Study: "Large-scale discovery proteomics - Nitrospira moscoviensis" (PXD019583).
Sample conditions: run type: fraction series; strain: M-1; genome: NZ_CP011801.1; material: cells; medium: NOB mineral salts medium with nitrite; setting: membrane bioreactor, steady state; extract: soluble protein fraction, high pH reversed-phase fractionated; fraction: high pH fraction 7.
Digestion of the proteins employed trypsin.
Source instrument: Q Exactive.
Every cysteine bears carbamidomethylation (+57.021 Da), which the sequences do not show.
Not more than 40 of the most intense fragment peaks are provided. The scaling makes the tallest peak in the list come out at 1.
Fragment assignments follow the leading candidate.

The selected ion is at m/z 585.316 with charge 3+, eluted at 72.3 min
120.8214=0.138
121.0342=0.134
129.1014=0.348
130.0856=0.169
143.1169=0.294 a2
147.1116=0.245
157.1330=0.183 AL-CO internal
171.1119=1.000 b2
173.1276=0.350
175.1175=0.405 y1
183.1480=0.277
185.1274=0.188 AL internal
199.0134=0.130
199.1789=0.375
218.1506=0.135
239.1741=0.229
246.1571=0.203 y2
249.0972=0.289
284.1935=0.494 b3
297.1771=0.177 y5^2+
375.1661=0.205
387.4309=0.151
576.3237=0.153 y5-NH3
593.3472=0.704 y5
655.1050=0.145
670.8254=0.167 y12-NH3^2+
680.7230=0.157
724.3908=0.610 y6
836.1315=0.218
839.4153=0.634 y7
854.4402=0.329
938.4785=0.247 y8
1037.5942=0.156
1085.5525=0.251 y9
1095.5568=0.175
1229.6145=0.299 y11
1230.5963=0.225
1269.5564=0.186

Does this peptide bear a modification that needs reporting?
Nope.

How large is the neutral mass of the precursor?
1752.926 Da, which is the difference m/z − 1.00728 multiplied by 3.

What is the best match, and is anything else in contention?
VALIQGSFVDMPLHAR
Chance of being right: 0.99
Other possibilities: none found